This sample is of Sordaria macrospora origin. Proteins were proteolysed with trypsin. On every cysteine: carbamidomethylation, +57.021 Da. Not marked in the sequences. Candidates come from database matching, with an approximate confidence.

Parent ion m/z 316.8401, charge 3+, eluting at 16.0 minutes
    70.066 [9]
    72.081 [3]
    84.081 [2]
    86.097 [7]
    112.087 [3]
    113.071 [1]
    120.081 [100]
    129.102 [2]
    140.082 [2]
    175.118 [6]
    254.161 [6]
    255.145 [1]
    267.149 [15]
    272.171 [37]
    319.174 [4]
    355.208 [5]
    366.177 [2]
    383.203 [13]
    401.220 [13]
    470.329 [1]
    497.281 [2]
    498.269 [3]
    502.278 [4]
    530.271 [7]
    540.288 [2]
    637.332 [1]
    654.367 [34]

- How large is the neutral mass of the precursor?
  947.498 Da, obtained as 3 × (m/z − 1.00728).

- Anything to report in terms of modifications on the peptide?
  No, nothing to report.

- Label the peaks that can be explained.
  y1 +R (175.118) | y2 +P (272.171) | y3 +E (401.220) | y5 +PR (654.367) | y2-H2O (254.161) | y2-NH3 (255.145) | y3-H2O (383.203) | y4-NH3 (540.288) | y5-NH3 (637.332) | y5-NH3++ (319.174) | a2 (267.149) | internal-FPRE (530.271) | immonium P (70.066) | immonium R-NH3 (112.087) | immonium F (120.081)

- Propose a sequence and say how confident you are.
  - FFPREPR 99%

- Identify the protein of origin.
  Caffeine-induced death protein Cid2 (SMACR_03027, A0A8S8ZV24), residues 138 to 144.

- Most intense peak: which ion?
  The ion observed at m/z 120.081 is immonium F. It represents the immonium ion of phenylalanine.